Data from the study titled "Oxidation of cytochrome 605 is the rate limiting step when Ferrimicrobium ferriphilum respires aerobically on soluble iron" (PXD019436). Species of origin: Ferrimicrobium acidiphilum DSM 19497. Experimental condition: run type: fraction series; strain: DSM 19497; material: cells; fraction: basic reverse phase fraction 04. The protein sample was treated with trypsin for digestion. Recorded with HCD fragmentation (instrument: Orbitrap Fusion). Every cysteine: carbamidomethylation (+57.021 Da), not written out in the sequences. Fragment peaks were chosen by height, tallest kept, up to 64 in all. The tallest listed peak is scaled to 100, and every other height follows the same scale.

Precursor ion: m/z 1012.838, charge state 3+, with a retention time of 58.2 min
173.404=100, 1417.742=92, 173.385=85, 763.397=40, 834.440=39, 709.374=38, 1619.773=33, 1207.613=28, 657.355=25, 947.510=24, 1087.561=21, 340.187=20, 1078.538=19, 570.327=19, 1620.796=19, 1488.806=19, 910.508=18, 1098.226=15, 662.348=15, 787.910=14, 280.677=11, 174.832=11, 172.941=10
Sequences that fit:
* TLVQQSPGVSASDMFAPLEMIATELASSR: 90%
Modifications: none; Backbone bonds with an ion: 10 of 28; Source protein: Putative lipoate-protein ligase A (lplA, A0A0D8FUS8); Position in protein: 335-363; Taxon: Ferrimicrobium acidiphilum; Neutral mass: 3035.492 Da; Residues whose order the peaks leave open: T1-Q5, P7-V9, S10-A16, P17-L18, E24-R29
Explained peaks: 662.35 -> y6; 763.40 -> y7; 834.44 -> y8; 947.51 -> y9; 1078.54 -> y10; 1207.61 -> y11; 1417.74 -> y13; 709.37 -> y13++; 570.33 -> b5; 657.36 -> b6; 910.51 -> b9; 1619.77 -> b16; 340.19 -> internal-PLE